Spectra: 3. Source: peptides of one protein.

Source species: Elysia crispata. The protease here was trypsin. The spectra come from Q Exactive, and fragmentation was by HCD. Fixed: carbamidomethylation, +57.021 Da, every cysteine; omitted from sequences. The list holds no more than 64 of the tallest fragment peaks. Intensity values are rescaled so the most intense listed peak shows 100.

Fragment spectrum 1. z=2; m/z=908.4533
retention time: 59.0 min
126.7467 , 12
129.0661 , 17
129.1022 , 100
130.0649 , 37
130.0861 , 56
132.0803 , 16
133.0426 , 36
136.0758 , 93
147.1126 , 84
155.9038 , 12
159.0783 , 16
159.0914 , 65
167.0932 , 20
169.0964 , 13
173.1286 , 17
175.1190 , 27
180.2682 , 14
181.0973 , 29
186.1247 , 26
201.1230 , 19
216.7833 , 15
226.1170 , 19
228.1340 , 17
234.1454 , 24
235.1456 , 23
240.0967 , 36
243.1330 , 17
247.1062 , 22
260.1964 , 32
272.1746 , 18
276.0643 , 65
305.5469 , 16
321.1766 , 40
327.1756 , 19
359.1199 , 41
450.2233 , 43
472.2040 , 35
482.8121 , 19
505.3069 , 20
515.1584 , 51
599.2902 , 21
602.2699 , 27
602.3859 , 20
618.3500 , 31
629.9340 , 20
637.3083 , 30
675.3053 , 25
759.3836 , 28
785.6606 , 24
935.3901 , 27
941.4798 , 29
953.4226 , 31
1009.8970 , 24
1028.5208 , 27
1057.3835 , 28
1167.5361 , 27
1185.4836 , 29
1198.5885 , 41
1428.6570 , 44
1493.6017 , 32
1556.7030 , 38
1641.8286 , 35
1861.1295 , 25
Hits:
1. [+42.0106]-SNDLEALRQETEQLK - very strong
Peak assignments: {"129.1022": "y1-H2O", "130.0861": "y1-NH3", "147.1126": "y1", "260.1964": "y2", "359.1199": "b3", "472.2040": "b4", "618.3500": "y5", "941.4798": "b8", "1198.5885": "b10", "1428.6570": "b12", "1556.7030": "b13"}

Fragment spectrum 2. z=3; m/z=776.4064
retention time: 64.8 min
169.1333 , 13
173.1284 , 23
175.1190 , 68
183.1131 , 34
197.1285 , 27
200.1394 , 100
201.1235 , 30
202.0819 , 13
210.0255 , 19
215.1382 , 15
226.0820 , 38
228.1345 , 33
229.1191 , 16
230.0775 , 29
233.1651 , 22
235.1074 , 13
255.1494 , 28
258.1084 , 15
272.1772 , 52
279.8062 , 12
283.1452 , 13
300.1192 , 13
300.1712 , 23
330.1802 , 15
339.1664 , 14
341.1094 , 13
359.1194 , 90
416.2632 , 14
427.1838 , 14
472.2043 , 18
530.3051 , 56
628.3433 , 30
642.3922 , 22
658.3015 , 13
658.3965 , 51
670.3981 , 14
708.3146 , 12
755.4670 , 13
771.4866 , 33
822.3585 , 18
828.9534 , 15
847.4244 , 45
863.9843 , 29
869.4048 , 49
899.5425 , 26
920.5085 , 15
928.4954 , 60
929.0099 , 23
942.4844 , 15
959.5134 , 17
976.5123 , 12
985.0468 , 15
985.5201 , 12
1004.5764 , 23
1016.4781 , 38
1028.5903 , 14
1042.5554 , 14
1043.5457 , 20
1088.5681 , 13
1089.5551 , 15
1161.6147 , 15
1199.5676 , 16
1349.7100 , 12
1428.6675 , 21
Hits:
1. [+42.0106]-SNDLEALRQETEQLKNQIR - very strong
Peak assignments: {"175.1190": "y1", "226.0820": "b2-H2O", "341.1094": "b3-H2O", "359.1194": "b3", "416.2632": "y3", "472.2043": "b4", "530.3051": "y4", "658.3965": "y5", "771.4866": "y6", "863.9843": "y14^2", "899.5425": "y7", "928.4954": "y15^2", "985.0468": "y16^2", "1028.5903": "y8", "1042.5554": "y17^2", "1428.6675": "b12"}

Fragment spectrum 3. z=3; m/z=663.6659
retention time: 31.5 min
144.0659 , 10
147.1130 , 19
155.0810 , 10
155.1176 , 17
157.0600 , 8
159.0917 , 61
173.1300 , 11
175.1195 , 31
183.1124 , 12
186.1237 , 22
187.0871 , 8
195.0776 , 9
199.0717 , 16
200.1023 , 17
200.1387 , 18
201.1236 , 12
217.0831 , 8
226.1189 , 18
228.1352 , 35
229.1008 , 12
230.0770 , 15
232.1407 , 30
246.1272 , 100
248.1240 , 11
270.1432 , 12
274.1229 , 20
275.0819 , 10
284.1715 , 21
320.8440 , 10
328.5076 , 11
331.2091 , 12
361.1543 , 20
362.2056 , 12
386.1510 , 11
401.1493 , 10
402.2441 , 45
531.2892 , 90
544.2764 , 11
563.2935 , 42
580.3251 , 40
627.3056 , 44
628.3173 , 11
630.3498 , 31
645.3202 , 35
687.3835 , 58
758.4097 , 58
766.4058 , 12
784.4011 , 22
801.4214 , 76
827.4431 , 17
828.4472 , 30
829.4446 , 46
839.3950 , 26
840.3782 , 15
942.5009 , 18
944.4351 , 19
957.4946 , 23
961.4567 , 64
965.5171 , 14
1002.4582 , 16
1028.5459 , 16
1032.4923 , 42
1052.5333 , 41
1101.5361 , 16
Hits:
1. KAAGDTTLAQACNGVEAVGR - very strong
Peak assignments: {"175.1195": "y1", "183.1124": "b2-NH3", "199.0717": "internal DT-H2O", "200.1023": "internal AQ", "200.1387": "b2", "217.0831": "internal DT", "228.1352": "internal AVG", "232.1407": "y2", "275.0819": "internal CN", "331.2091": "y3", "402.2441": "y4", "531.2892": "y5", "544.2764": "b6", "627.3056": "b7-H2O", "630.3498": "y6", "645.3202": "b7", "687.3835": "y7", "758.4097": "b8", "784.4011": "y8-NH3", "801.4214": "y8", "829.4446": "b9", "944.4351": "y9-NH3", "957.4946": "b10", "961.4567": "y9", "1028.5459": "b11", "1032.4923": "y10"}

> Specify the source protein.
Guanine nucleotide-binding protein subunit beta (RRG08_058987, A0AAE1E7H8).

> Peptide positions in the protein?
SNDLEALRQETEQLK (2-16), SNDLEALRQETEQLKNQIR (2-20), KAAGDTTLAQACNGVEAVGR (24-43).

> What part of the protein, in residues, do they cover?
The peptides cover 39 of the 341 residues, i.e. 11%.